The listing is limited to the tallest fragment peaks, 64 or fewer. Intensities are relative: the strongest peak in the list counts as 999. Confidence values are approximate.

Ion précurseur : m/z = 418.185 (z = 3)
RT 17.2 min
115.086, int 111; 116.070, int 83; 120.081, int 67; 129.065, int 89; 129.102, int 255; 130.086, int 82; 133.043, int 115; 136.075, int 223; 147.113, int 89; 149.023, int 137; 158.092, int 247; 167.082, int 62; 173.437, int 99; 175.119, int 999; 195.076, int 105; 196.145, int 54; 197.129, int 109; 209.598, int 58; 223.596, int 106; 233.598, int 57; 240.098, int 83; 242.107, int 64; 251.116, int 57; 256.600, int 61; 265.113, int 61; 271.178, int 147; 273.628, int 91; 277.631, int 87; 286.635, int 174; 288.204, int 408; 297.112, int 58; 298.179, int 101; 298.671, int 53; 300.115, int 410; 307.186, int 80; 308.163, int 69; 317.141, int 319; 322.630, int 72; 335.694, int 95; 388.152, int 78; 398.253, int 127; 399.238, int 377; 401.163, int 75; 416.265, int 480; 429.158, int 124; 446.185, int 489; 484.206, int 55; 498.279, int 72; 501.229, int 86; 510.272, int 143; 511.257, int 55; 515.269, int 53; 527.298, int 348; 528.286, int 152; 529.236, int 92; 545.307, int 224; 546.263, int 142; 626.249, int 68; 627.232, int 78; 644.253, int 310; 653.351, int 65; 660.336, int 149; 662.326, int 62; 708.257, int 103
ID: C(cam)REM(ox)DEQIR - firm, 99%
Mods: carbamidomethylation on C1 and oxidation on M4
Theoretical neutral mass: 1251.5336 Da
Cleavages seen: 7 of 8
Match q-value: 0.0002
Measured neutral mass: 1251.533 Da
Explained peaks: 175.119 -> y_1, 446.185 -> b_3, 416.265 -> y_3, 300.115 -> b_2-NH3, 288.204 -> y_2, 399.238 -> y_3-NH3, 527.298 -> y_4-H2O, 317.141 -> b_2, 644.253 -> b_5-CH4SO, 158.092 -> y_1-NH3, 545.307 -> y_4, 528.286 -> y_4-NH3, 660.336 -> y_5, 271.178 -> y_2-NH3, 398.253 -> y_3-H2O, 429.158 -> b_3-NH3, 133.043 -> a_1, 223.596 -> b_3(2+), 708.257 -> b_5, 297.112 -> b_4(2+)

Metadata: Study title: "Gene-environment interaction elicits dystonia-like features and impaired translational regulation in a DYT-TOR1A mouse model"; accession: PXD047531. Sampled organism(s): Mus musculus. Sample conditions: material: cerebral cortex; treatment: naive (no nerve injury); fraction: 5. For digestion, trypsin was used. Fragment spectra were generated by HCD and measured on Orbitrap Fusion.